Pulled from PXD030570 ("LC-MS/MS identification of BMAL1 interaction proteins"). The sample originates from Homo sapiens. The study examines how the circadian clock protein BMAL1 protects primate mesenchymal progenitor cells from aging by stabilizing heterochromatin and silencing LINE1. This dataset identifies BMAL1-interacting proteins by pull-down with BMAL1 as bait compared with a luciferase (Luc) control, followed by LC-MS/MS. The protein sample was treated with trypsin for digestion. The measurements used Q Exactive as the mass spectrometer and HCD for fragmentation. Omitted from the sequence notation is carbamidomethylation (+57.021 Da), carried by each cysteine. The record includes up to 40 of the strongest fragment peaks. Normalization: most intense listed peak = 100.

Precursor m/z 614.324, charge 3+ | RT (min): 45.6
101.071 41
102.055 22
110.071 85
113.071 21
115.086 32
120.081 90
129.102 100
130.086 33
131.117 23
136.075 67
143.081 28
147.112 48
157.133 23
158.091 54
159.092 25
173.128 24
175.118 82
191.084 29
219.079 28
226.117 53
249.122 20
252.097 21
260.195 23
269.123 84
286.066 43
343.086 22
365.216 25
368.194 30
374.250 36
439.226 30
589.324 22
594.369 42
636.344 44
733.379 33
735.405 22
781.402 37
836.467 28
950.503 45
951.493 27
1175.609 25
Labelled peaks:
175.118: y1 +R
374.250: y3 +AK
636.344: y5 +FD
735.405: y6 +V
836.467: y7 +T
950.503: y8 +N
1175.609: y10 +PQ
269.123: b2 +(+26)-NQ
368.194: b3 +V
439.226: b4 +A
158.091: y1-NH3
252.097: b2-NH3
113.071: a1
101.071: Imm-Q
120.081: Imm-F
Match: (+26)-NQVALNPQNTVFDAKR
ID confidence: 0.85
Competing matches: none in contention
Monoisotopic mass: 1839.9591 Da
Matched intensity: 42%
Cleavages seen: 10 of 15
Neutral mass: 1839.950 Da
Order taken from the database: N1-Q2, L5-N6, P7-Q8, F12-D13, A14-K15